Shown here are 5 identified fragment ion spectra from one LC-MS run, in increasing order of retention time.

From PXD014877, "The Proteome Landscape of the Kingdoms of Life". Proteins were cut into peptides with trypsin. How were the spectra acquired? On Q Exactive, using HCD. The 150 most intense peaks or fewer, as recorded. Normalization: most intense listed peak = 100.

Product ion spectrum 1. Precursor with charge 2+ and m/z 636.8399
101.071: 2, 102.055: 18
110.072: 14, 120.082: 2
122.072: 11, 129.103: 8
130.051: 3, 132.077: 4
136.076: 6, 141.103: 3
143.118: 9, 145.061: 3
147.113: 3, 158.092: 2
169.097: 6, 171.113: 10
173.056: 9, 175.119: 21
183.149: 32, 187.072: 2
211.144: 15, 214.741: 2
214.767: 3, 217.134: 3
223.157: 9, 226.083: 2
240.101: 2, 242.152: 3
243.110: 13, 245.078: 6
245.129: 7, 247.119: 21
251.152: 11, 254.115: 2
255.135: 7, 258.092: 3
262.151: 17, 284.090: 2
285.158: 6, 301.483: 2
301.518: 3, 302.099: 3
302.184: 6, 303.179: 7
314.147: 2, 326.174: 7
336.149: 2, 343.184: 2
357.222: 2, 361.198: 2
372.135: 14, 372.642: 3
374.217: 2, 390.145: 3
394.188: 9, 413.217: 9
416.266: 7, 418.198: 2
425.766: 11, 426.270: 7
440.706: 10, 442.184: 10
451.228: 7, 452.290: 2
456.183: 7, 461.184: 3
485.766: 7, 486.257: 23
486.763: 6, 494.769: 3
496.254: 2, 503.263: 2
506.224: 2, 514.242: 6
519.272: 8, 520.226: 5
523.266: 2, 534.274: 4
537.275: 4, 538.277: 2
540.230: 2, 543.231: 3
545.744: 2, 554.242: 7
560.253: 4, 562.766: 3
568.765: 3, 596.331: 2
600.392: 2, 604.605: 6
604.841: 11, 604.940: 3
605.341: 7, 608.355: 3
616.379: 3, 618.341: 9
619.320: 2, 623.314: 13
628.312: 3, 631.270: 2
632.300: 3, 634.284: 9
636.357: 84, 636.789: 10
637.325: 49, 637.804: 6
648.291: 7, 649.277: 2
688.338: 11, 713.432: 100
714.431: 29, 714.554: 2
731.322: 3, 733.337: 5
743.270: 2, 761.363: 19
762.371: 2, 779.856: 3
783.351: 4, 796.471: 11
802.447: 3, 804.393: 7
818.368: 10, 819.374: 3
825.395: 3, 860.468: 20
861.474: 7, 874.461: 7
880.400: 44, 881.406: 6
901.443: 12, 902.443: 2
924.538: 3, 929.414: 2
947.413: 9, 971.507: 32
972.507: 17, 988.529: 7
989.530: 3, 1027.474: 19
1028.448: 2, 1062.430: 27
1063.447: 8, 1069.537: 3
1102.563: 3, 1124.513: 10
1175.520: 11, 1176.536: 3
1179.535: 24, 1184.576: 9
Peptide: VANQM[+15.9949]PSLLQR (0.99)
Formula: C53H93N17O17S | Source protein: BH3-interacting domain death agonist (BID, Q8JGM8) | Measured neutral mass: 1271.665 Da
Explained peaks: 101.071 (imm(Q)), 143.118 (a2), 158.092 (y1-NH3), 171.113 (b2), 175.119 (y1), 285.158 (b3), 303.179 (y2), 314.147 (internal ANQ), 357.222 (y6²⁺), 390.145 (internal NQM[+15.9949]), 413.217 (b4), 416.266 (y3), 461.184 (internal ANQM[+15.9949]), 485.766 (y8-H2O²⁺), 486.257 (y8-NH3²⁺), 486.763 (y8-NH3²⁺+i), 494.769 (y8²⁺), 496.254 (b5-CH4SO), 543.231 (b5-NH3), 560.253 (b5), 604.841 (prec-CH4SO²⁺), 605.341 (prec-CH4SO²⁺+i), 616.379 (y5), 713.432 (y6), 714.431 (y6+i), 796.471 (y7-CH4SO), 860.468 (y7), 861.474 (y7+i), 971.507 (y8-NH3), 972.507 (y8-NH3+i), 988.529 (y8), 989.530 (y8+i), 1102.563 (y9)

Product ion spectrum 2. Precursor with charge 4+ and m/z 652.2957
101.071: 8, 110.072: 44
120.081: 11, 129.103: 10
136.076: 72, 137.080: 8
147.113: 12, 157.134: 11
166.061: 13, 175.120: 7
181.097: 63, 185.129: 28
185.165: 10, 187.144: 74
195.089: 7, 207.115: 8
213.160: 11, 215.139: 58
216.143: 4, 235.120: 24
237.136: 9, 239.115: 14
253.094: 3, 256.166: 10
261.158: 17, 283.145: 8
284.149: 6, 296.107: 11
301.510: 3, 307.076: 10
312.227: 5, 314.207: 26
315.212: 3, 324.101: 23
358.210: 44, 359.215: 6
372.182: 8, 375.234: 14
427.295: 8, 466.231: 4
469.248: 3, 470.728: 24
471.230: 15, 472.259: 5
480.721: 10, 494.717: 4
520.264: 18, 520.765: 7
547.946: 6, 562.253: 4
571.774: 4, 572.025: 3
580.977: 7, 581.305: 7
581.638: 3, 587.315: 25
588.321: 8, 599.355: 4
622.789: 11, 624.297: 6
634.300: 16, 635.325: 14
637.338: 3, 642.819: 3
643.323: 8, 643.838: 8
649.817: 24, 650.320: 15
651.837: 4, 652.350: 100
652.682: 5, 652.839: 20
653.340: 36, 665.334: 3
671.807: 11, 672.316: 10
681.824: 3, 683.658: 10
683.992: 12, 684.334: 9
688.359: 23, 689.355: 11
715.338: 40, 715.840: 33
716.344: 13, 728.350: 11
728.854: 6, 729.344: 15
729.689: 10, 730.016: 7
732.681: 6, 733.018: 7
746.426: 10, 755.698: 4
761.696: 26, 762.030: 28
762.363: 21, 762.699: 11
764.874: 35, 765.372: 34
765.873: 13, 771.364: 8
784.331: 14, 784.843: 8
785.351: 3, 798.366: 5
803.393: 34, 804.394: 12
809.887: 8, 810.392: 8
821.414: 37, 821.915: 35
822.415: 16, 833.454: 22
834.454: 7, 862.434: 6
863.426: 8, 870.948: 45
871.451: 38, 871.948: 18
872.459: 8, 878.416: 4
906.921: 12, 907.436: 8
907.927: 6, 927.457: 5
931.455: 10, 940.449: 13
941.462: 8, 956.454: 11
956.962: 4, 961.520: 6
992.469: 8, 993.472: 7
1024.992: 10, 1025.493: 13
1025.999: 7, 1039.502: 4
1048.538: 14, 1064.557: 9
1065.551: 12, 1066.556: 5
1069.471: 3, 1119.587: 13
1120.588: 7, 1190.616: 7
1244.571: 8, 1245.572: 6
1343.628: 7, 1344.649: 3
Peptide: YC[+57.0215]PHHVGHYLGMDVHDTPDISR (0.99)
Formula: C113H164N34O34S2 | Source protein: Xaa-Pro aminopeptidase 3 (XPNPEP3, F1NH26) | Measured neutral mass: 2605.154 Da
Explained peaks: 110.072 (imm(H)), 136.076 (imm(Y)), 137.080 (imm(Y)+i), 175.120 (y1), 296.107 (a2), 324.101 (b2), 358.210 (y3-NH3), 359.215 (y3-NH3+i), 375.234 (y3), 470.728 (y8²⁺), 471.230 (y8²⁺+i), 472.259 (y4-H2O), 494.717 (b8²⁺), 520.264 (y9²⁺), 520.765 (y9²⁺+i), 587.315 (y5), 588.321 (y5+i), 634.300 (y11-H2O²⁺), 671.807 (y12²⁺), 683.658 (y18³⁺), 683.992 (y18³⁺+i), 688.359 (y6), 728.350 (y13²⁺), 728.854 (y13²⁺+i), 729.344 (y19³⁺), 761.696 (y20³⁺), 762.030 (y20³⁺+i), 762.363 (y20³⁺+2i), 762.699 (y20³⁺+3i), 784.331 (b13²⁺), 803.393 (y7), 804.394 (y7+i), 809.887 (y14²⁺), 810.392 (y14²⁺+i), 878.416 (y15²⁺), 906.921 (y16²⁺), 940.449 (y8), 956.454 (y17²⁺), 956.962 (y17²⁺+i), 1024.992 (y18²⁺), 1025.493 (y18²⁺+i), 1025.999 (y18²⁺+2i)

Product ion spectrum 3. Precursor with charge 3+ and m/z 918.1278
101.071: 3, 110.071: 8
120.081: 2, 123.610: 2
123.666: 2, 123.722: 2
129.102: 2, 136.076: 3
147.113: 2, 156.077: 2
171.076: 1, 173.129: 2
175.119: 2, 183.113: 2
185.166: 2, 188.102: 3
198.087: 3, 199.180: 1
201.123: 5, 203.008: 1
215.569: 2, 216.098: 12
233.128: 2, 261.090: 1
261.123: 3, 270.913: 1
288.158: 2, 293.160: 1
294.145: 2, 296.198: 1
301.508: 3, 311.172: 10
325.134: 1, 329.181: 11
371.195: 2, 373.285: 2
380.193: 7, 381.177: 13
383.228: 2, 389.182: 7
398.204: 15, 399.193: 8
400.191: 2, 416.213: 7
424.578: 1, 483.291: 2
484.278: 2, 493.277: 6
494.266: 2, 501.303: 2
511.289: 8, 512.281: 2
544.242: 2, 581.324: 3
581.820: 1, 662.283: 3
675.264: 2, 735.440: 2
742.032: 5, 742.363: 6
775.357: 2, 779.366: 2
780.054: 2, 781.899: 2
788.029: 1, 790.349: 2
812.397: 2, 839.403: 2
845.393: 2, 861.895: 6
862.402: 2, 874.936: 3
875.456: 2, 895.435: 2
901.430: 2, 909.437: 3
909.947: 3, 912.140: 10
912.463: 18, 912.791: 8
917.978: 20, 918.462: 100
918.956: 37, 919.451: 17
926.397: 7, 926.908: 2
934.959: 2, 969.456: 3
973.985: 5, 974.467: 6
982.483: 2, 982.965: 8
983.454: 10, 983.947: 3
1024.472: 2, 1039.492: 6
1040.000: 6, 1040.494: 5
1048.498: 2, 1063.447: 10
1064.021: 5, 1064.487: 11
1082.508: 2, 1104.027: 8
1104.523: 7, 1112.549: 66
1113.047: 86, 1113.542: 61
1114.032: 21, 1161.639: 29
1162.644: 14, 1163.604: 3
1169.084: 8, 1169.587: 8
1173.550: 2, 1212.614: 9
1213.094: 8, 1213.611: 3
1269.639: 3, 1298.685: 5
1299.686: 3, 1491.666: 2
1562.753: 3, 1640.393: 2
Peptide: QSLSLPYQSADTYHPQNSPQHLLK (0.99)
Formula: C122H186N34O39 | Source protein: non-specific serine/threonine protein kinase (SIK3, A0A8V1A7E9) | Measured neutral mass: 2751.362 Da
Explained peaks: 101.071 (a1), 110.071 (imm(H)), 129.102 (y1-H2O), 136.076 (imm(Y)), 147.113 (y1), 173.129 (internal SL-CO), 183.113 (internal SL-H2O), 188.102 (a2), 198.087 (b2-H2O), 201.123 (internal SL), 216.098 (b2), 233.128 (internal PY-CO), 261.123 (internal PY), 288.158 (internal SLS), 311.172 (b3-H2O), 329.181 (b3), 373.285 (y3), 389.182 (internal PYQ), 398.204 (b4-H2O), 399.193 (b4-NH3), 416.213 (b4), 511.289 (b5-H2O), 512.281 (b5-NH3), 581.324 (y10²⁺), 662.283 (internal PYQSAD), 735.440 (y6), 781.899 (y13²⁺), 874.936 (y15²⁺), 909.437 (y16-H2O²⁺), 909.947 (y16-H2O²⁺+i), 912.140 (prec-H2O³⁺), 912.463 (prec-NH3³⁺), 912.791 (prec-NH3³⁺+i), 973.985 (y17-NH3²⁺), 982.483 (y17²⁺), 1064.021 (y18²⁺), 1104.027 (y19-NH3²⁺), 1104.523 (y19-NH3²⁺+i), 1112.549 (y19²⁺), 1113.047 (y19²⁺+i), 1113.542 (y19²⁺+2i), 1161.639 (y10), 1162.644 (y10+i), 1169.084 (y20²⁺), 1169.587 (y20²⁺+i), 1173.550 (b11-NH3), 1212.614 (y21²⁺), 1298.685 (y11), 1299.686 (y11+i)

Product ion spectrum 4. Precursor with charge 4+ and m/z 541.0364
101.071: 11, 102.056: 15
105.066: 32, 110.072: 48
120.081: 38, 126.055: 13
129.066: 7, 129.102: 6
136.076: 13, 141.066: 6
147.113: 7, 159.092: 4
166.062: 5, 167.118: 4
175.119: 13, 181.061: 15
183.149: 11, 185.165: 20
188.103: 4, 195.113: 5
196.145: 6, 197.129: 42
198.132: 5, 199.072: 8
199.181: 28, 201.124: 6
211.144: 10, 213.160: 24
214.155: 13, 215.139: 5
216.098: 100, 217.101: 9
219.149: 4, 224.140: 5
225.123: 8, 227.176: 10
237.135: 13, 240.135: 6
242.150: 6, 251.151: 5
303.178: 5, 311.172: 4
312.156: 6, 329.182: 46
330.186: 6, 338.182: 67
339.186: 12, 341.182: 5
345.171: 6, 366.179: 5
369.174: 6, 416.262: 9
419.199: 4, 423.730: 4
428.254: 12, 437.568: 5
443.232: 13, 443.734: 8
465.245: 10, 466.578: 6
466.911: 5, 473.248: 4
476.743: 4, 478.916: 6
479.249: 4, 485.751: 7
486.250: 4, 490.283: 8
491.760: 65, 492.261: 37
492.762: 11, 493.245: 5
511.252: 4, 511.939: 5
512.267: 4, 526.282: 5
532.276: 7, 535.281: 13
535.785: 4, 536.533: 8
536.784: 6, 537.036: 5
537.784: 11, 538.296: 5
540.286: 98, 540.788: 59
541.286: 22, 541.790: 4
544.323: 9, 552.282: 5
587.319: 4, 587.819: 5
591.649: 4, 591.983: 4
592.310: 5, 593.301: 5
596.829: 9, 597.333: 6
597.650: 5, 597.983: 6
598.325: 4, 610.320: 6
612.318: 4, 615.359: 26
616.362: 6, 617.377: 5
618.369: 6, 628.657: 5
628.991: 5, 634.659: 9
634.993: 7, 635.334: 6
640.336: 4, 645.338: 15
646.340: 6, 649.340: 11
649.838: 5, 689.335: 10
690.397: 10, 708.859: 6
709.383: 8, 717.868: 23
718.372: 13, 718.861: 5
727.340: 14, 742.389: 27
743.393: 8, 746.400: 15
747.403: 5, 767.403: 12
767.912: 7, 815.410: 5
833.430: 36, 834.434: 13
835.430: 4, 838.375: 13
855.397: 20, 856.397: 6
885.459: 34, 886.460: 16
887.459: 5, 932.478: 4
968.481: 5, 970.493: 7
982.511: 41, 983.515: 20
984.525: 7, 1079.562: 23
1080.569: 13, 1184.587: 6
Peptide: QLEGTVVHLDVHSMAQLQR (0.99)
Formula: C92H153N29O29S | Measured neutral mass: 2160.116 Da
Explained peaks: 101.071 (a1), 102.056 (imm(E)), 110.072 (imm(H)), 175.119 (y1), 214.155 (a2), 224.140 (b2-H2O), 225.123 (b2-NH3), 242.150 (b2), 303.178 (y2), 366.179 (internal HLD), 416.262 (y3), 423.730 (b8-H2O²⁺), 465.245 (internal VHLD), 476.743 (y8-H2O²⁺), 478.916 (y12³⁺), 479.249 (y12³⁺+i), 485.751 (y8²⁺), 486.250 (y8²⁺+i), 511.252 (b5-H2O), 511.939 (y13³⁺), 526.282 (y9-H2O²⁺), 535.281 (y9²⁺), 535.785 (y9²⁺+i), 536.533 (prec-H2O⁴⁺), 536.784 (prec-NH3⁴⁺), 537.036 (prec-NH3⁴⁺+i), 537.784 (b10-H2O²⁺), 544.323 (y4), 587.319 (b11-H2O²⁺), 587.819 (b11-H2O²⁺+i), 597.650 (y16³⁺), 597.983 (y16³⁺+i), 598.325 (y5-NH3), 610.320 (b6-H2O), 615.359 (y5), 616.362 (y5+i), 640.336 (y11-H2O²⁺), 649.340 (y11²⁺), 649.838 (y11²⁺+i), 708.859 (y12-H2O²⁺), 709.383 (b7-H2O), 717.868 (y12²⁺), 718.372 (y12²⁺+i), 746.400 (y6), 747.403 (y6+i), 767.403 (y13²⁺), 815.410 (y7-H2O), 833.430 (y7), 834.434 (y7+i), 835.430 (y7+2i), 970.493 (y8), 1184.587 (y10)
Apparently also in the isolation window: SQLVLPPPVHVDYR [z=3] - 216.098 (b2), 329.182 (b3), 338.182 (y2), 428.254 (b4), 552.282 (y4), 689.335 (y5), 885.459 (y7), 982.511 (y8), 1079.562 (y9)

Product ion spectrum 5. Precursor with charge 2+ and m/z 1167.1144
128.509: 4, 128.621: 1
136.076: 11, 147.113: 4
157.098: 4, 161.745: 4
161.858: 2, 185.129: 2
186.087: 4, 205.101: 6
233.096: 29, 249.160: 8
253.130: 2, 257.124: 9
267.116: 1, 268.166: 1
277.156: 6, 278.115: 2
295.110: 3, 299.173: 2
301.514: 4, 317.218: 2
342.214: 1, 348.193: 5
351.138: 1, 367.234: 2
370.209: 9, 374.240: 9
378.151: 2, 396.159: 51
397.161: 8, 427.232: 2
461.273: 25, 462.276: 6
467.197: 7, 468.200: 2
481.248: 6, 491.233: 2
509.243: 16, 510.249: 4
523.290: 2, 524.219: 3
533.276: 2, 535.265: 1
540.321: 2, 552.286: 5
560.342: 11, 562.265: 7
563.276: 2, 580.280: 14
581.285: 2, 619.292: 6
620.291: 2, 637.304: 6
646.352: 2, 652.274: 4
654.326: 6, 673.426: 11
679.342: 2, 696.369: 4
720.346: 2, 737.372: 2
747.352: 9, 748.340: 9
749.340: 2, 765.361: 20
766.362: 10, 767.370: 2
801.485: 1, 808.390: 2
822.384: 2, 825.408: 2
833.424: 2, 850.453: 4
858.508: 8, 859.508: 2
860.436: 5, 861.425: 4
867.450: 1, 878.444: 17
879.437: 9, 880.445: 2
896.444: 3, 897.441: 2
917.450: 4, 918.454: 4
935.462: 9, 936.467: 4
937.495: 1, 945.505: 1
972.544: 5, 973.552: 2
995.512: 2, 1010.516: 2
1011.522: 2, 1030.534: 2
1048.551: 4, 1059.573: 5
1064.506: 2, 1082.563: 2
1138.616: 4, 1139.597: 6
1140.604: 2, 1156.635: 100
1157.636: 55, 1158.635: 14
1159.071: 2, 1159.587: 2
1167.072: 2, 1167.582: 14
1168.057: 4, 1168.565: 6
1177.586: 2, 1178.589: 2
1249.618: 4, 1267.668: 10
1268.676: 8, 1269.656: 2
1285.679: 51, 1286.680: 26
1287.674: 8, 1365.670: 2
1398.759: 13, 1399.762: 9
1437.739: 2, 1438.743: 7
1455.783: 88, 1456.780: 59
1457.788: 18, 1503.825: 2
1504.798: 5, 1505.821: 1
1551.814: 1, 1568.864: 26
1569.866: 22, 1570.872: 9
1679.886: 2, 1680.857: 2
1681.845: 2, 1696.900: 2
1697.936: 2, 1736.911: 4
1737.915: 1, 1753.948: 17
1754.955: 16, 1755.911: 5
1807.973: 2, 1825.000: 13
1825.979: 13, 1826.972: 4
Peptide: TMYIAGQIGIEPSNGQLVSGGIK (0.99)
Formula: C102H169N27O33S | Source protein: Reactive intermediate imine deaminase A homolog (RIDA, A0A8V0YE93) | Measured neutral mass: 2332.214 Da
Explained peaks: 136.076 (imm(Y)), 147.113 (y1), 185.129 (internal IA), 186.087 (internal GQ), 205.101 (a2), 233.096 (b2), 249.160 (internal YI-CO), 257.124 (internal AGQ), 267.116 (internal MY-CO), 277.156 (internal YI), 295.110 (internal MY), 299.173 (internal GQI), 317.218 (y3), 348.193 (internal YIA), 370.209 (internal IAGQ), 374.240 (y4), 378.151 (b3-H2O), 396.159 (b3), 397.161 (b3+i), 461.273 (y5), 462.276 (y5+i), 481.248 (a4), 491.233 (b4-H2O), 509.243 (b4), 510.249 (b4+i), 552.286 (a5), 560.342 (y6), 562.265 (b5-H2O), 580.280 (b5), 581.285 (b5+i), 619.292 (b6-H2O), 620.291 (b6-H2O+i), 637.304 (b6), 673.426 (y7), 747.352 (b7-H2O), 748.340 (b7-NH3), 749.340 (b7-NH3+i), 765.361 (b7), 766.362 (b7+i), 767.370 (b7+2i), 801.485 (y8), 850.453 (a8), 858.508 (y9), 859.508 (y9+i), 860.436 (b8-H2O), 861.425 (b8-NH3), 878.444 (b8), 917.450 (b9-H2O), 918.454 (b9-H2O+i), 935.462 (b9), 936.467 (b9+i), 972.544 (y10), 973.552 (y10+i), 1030.534 (b10-H2O), 1048.551 (b10), 1059.573 (y11), 1138.616 (y12-H2O), 1139.597 (y12-NH3), 1140.604 (y12-NH3+i), 1156.635 (y12), 1157.636 (y12+i), 1158.635 (y12+2i), 1159.587 (b11-H2O), 1177.586 (b11), 1178.589 (b11+i), 1267.668 (y13-H2O), 1268.676 (y13-H2O+i), 1285.679 (y13), 1286.680 (y13+i), 1287.674 (y13+2i), 1398.759 (y14), 1399.762 (y14+i), 1438.743 (y15-NH3), 1455.783 (y15), 1456.780 (y15+i), 1457.788 (y15+2i), 1568.864 (y16), 1569.866 (y16+i), 1570.872 (y16+2i), 1679.886 (y17-NH3), 1736.911 (y18-NH3), 1737.915 (y18-NH3+i), 1753.948 (y18), 1754.955 (y18+i), 1825.000 (y19)